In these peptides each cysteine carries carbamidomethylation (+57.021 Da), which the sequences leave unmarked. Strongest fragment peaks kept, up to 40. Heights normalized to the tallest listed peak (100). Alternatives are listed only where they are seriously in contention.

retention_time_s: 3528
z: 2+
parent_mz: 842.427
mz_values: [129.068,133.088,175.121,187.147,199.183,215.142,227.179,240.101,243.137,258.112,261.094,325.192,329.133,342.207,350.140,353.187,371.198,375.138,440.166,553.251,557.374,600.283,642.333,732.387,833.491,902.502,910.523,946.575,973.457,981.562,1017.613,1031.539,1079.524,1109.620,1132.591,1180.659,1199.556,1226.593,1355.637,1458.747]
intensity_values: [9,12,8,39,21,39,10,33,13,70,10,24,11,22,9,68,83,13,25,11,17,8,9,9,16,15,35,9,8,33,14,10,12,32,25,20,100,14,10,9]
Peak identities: y5+ = 557.374 | y7+ = 833.491 | y9+ = 1017.613 | b3+ = 375.138 | b2+ = 261.094 | y8+ = 946.575
Proposed sequence: MENYEAIFEPLTVK (prob. 90%)
Modified residues: none
Elemental formula: C77H118N16O24S
Calculated monoisotopic mass: 1682.8226 Da
Bonds covered: 6 of 13
Measured neutral mass: 1682.839 Da
Further peaks fit a co-eluting peptide: EQLIPEAMENFSFK (2+, m/z 841.91): b2+ = 258.112 | b3+ = 371.198 | y5+ = 642.333 | y8+ = 973.457 | y10+ = 1199.556

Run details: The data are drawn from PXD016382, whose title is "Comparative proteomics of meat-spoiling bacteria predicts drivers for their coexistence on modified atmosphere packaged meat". Sample conditions: material: bacterial cells; medium: meat simulation medium; time: exponential growth phase. The proteins were cleaved with trypsin. These are HCD spectra acquired on Q Exactive HF-X.